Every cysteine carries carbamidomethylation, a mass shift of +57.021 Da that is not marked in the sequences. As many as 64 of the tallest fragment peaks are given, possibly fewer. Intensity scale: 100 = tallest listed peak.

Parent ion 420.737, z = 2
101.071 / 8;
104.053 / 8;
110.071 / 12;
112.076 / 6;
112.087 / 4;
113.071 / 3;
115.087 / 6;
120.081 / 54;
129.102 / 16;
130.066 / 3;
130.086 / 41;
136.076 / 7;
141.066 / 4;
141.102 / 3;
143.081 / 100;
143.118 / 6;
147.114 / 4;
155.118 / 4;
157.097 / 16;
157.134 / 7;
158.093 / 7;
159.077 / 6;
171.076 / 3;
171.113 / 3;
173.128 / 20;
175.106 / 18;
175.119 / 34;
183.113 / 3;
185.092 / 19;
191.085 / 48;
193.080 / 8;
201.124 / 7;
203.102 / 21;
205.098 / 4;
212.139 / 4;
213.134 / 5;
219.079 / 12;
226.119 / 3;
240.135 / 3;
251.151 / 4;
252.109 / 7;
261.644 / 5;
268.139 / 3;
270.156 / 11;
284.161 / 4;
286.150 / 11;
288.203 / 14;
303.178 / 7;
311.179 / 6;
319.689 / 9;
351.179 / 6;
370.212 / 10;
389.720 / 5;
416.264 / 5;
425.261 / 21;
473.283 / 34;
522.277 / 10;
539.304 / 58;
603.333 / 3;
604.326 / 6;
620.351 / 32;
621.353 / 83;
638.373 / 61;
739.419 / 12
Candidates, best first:
1. TTVNHLR 99%
Mods: none | Chemical formula: C35H61N13O11 | Share of listed intensity explained: 40% | Bonds covered: 6 of 6 | Protein match: Probable GTP-binding protein EngB (engB, Q1LI69) | Protein positions: 11-17 | Protein's organism: Cupriavidus metallidurans | Termini: one end was not made by the enzyme
Peak annotations: 638.37: y5 | 539.30: y4 | 175.12: y1 | 203.10: b2 | 425.26: y3 | 173.13: int(TV-CO) | 185.09: b2-H2O | 175.11: a2 | 288.20: y2 | 110.07: immonium H | 739.42: y6 | 270.16: y4++ | 370.21: y6++ | 522.28: y4-NH3 | 319.69: y5++ | 252.11: int(NH) | 201.12: int(TV) | 158.09: y1-NH3 | 311.18: y5-NH3++ | 351.18: int(VNH) | 261.64: y4-NH3++ | 112.09: immonium R-NH3 | 284.16: b3-H2O | 251.15: int(HL) | 183.11: int(TV-H2O)

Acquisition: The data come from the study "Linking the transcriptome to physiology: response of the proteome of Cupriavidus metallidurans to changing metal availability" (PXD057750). Sampled organism(s): Cupriavidus metallidurans CH34. The protein sample was treated with trypsin for digestion. Recorded with HCD fragmentation (instrument: Orbitrap Exploris 480).